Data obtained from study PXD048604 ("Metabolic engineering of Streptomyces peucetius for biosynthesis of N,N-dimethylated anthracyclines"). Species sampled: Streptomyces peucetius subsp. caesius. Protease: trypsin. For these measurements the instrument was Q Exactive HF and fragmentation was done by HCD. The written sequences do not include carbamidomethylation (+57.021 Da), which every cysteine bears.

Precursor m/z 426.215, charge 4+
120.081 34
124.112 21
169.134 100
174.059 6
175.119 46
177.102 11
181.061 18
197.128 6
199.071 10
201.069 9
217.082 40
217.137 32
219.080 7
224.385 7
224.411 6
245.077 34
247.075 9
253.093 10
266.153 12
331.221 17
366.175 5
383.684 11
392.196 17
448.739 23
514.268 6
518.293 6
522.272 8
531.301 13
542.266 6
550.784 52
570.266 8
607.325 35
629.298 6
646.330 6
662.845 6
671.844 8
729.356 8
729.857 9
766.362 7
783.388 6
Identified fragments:
* 175.119 = y1
* 331.221 = y2
* 531.301 = y4
* 266.153 = y4^2+
* 646.330 = y5
* 783.388 = y6
* 392.196 = y6^2+
* 448.739 = y7^2+
* 522.272 = y8^2+
* 550.784 = y9^2+
* 607.325 = y10^2+
* 671.844 = y11^2+
* 729.356 = y12^2+
* 514.268 = y4-NH3
* 629.298 = y5-NH3
* 766.362 = y6-NH3
* 383.684 = y6-NH3^2+
* 542.266 = y9-NH3^2+
* 662.845 = y11-H2O^2+
* 217.137 = a2
* 217.082 = internal DE-CO
* 219.080 = internal MD-CO
* 245.077 = internal DE
* 247.075 = internal MD
* 253.093 = internal HD
* 366.175 = internal LHD
* 120.081 = immonium F
* 729.857 = y12^2+ iso1
Candidate sequences:
1. LMDELGFLHDAERR	very strong
Modifications: none; Calculated monoisotopic mass: 1700.8304 Da; Matched intensity: 70%; Bond coverage: 11 of 13; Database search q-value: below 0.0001; Neutral mass: 1700.831 Da; Residues the ladder does not order: L1-M2, A11-E12